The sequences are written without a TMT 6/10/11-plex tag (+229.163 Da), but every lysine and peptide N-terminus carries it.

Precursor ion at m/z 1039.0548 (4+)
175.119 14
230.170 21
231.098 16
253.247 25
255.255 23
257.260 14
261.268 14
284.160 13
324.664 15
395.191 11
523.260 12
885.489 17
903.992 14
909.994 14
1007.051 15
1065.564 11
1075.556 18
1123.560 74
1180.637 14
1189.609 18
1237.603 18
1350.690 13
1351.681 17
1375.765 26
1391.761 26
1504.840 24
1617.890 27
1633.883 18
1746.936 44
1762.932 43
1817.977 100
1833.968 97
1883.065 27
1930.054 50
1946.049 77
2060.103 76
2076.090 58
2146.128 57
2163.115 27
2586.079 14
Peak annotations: y1+ +R (175.119); y4+ +YAN (523.260); y10+ (1123.560); y11+ +N (1237.603); y12+ +L (1350.690); b9+ (1391.761); b10+ +L (1504.840); b11+ +E (1633.883); b12+ +E (1762.932); b13+ +A (1833.968); b15+ +IE (2076.090); b16+ +S (2163.115); y19-H2O+ (2060.103); b14-CH4SO+ (1883.065); b14-NH3+ (1930.054); b16-NH3+ (2146.128); b18-NH3++ (1180.637); int. TE (231.098); cleaved tag (230.170)
Potential peptides:
#1 AM(ox)EAISEGKLEEAIESLTEAIILNPTSAIMYANR (90%)
Monoisotopic mass: 4152.1740 Da | Explained intensity: 56% | Cleavages seen: 12 of 33 | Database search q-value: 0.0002 | Taxon: Pisum sativum | Neutral mass: 4152.190 Da | Order not shown by the fragments: A1-K9, I14-E15, L17-I22, P25-M30, Y31-N33

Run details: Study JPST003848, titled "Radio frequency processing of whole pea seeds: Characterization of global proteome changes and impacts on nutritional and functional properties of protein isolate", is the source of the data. The sample was sourced from Lathyrus oleraceus subsp. oleraceus. Recorded for this sample: material: seed protein isolate. Proteins were subjected to digestion with trypsin. The data come from Q Exactive.